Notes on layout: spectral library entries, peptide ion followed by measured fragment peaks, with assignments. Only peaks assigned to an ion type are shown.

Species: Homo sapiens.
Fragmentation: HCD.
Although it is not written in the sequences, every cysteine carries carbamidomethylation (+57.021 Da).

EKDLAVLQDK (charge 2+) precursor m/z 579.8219
129.103 753 y1-18
130.086 226 y1-17
147.113 392 y1
185.165 92 int(VL-28)
213.160 211 int(VL)
240.135 657 b2-18
258.146 56 b2
262.140 109 y2
300.157 84 int(DLA)
355.163 267 b3-18
372.189 75 y3-18
373.175 282 b3
390.200 99 y3
399.227 75 int(DLAV)
440.257 59 b8-18^2
468.246 267 b4-18
486.265 56 b4
503.284 636 y4
539.286 78 b5-18
570.821 255 p-18^2
602.354 532 y5
638.347 56 b6-18
673.393 650 y6
786.477 121 y7
880.469 999 b8-17
901.500 688 y8
Probability: 0.99